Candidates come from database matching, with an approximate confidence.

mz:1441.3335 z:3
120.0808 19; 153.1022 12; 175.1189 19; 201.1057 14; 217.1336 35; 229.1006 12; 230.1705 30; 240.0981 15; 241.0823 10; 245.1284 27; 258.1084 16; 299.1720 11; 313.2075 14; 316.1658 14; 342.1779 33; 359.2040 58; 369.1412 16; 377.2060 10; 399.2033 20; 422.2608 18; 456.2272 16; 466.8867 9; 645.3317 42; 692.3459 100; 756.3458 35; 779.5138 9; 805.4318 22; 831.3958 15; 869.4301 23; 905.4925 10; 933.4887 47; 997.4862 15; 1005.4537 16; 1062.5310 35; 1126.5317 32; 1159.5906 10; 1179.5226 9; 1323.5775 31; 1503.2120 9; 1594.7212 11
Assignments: imm. F 120.0808, y1 175.1189, PM-28 internal 201.1057, PF-28 internal 217.1336, PM internal 229.1006, whole tag 230.1705, QE-18 internal 240.0981, PF internal 245.1284, QE internal 258.1084, LNA internal 299.1720, PFA internal 316.1658, y3-17 342.1779, y3 359.2040, b1 377.2060, PMLN internal 456.2272, y6 645.3317, b4-64 692.3459, b4 756.3458, b5-64 805.4318, y8 831.3958, b5 869.4301, b6-64 933.4887, b6 997.4862, y10 1005.4537, b7-64 1062.5310, b7 1126.5317, b8-64 1159.5906, y12 1179.5226, y14 1323.5775, y17 1594.7212
Sequence: (tmt)-M(ox)YTDIQEPMLNAAQEQFGGNPFATVGSSSSSGEGTQPSR [high, 90%]
Calculated monoisotopic mass: 4320.9742 Da | Share of listed intensity explained: 86% | Protein: Ubiquilin 2 (Ubqln2, D4AA63) | Protein positions: 283-321 | Organism: Rattus norvegicus | Precursor neutral mass: 4320.979 Da | Residues whose order the peaks leave open: Y2-D4, P8-F22, A23-V25, G26-S27, G32-E33, G34-Q36, P37-S38

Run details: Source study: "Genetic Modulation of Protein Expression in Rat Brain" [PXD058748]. Biological source: Rattus norvegicus. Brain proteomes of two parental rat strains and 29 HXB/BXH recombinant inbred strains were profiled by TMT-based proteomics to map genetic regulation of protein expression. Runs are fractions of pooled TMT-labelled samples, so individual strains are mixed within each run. Recorded for this sample: material: whole brain. Enzyme: trypsin. Peptides were fragmented with HCD and the spectra were recorded on Orbitrap Fusion.